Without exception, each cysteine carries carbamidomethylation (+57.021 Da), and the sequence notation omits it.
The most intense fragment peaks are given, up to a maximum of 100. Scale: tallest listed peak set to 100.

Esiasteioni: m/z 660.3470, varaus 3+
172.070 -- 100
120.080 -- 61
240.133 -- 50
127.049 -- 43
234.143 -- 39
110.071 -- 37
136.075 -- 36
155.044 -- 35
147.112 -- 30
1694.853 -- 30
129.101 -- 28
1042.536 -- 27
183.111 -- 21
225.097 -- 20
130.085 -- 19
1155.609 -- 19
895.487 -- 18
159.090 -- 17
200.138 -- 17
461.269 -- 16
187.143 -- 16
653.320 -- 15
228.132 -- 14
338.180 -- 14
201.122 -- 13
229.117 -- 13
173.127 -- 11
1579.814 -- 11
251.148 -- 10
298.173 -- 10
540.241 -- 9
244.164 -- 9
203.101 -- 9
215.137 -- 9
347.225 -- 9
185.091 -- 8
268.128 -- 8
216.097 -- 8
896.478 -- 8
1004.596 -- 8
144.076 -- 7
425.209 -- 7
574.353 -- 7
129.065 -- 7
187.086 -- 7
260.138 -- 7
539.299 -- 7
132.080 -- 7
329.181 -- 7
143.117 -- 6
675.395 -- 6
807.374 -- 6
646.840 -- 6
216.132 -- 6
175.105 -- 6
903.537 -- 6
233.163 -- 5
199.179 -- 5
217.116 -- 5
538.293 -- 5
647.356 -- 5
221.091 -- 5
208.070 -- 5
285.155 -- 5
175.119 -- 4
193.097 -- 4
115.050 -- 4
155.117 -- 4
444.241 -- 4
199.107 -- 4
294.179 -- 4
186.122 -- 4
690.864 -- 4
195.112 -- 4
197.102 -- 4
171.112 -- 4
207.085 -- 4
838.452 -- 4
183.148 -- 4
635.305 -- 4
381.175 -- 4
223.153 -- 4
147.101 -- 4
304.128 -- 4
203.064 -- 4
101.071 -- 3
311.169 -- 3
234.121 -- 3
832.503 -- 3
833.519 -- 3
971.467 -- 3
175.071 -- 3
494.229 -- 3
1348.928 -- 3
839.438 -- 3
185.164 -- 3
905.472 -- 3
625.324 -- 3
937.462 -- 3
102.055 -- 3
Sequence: GNIDSISHLFGYTINISK (confidence 99%)
Mods: none; Share of listed intensity explained: 69%; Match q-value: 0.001
Ions assigned: 147.112 y1, 234.143 y2, 347.225 y3, 461.269 y4, 574.353 y5, 675.395 y6, 838.452 y7, 895.487 y8, 1042.536 y9, 1155.609 y10, 646.840 y11++, 1579.814 y14, 1694.853 y15, 172.070 b2, 285.155 b3, 937.462 b9, 129.101 y1-H2O, 130.085 y1-NH3, 216.132 y2-H2O, 217.116 y2-NH3, 444.241 y4-NH3, 839.438 y15-NH3++, 155.044 b2-NH3, 268.128 b3-NH3, 807.374 b8-NH3, 144.076 a2, 173.127 SI-CO internal, 175.071 DS-CO internal, 183.111 SI-H2O internal, 187.143 TI-CO internal, 193.097 GY-CO internal, 197.102 SH-CO internal, 200.138 NI-CO internal, 201.122 SI internal, 203.064 DS internal, 207.085 SH-H2O internal, 215.137 TI internal, 221.091 GY internal, 223.153 HL-CO internal, 225.097 SH internal, 228.132 NI internal, 229.117 ID internal, 251.148 HL internal, 311.169 TIN-H2O internal, 329.181 TIN internal, 338.180 ISH internal, 425.209 SISH internal, 110.071 H immonium, 120.080 F immonium, 136.075 Y immonium

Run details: Proteolysis: trypsin. Source instrument: Q Exactive. Peaks come from MaxQuant's processed lists, in which most multiply charged fragments are given as 1+.